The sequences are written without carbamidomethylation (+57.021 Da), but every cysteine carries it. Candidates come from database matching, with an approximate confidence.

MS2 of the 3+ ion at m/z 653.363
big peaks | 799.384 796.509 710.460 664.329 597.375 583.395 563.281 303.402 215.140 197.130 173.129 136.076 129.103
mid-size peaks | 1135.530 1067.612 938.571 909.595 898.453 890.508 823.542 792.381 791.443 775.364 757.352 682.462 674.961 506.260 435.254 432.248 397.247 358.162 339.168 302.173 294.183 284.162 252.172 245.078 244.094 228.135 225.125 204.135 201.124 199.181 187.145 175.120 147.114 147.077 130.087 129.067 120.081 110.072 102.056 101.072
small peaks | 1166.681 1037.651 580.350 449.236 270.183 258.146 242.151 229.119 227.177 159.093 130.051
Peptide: KNGIALLIDEVQTGGGSTGK
Assignment confidence: fairly high, 90%
Lower-ranked matches: none found
Explained intensity: 39%; Bonds covered: 12 of 19; Measured neutral mass: 1957.067 Da; Stretches of unproven order: K1-L6, G16-T18
Explained peaks: immonium Q at 101.072 | immonium E at 102.056 | y1-H2O+ at 129.103 | y1-NH3+ at 130.087 | y1+ at 147.114 | y2+ at 204.135 | y5++ at 225.125 | int GIA at 242.151 | int IDE at 358.162 | y5+ at 449.236 | y6+ at 506.260 | y7+ at 563.281 | b6-NH3+ at 580.350 | b6+ at 597.375 | y8+ at 664.329 | a7+ at 682.462 | b7+ at 710.460 | y9-NH3+ at 775.364 | y9+ at 792.381 | b8+ at 823.542 | b9+ at 938.571 | b10+ at 1067.612 | y12+ at 1135.530 | b11+ at 1166.681

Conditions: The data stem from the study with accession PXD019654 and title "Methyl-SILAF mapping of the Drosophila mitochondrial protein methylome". The sample comes from Drosophila melanogaster. Digestion of the proteins employed trypsin. Fragmentation was done with HCD.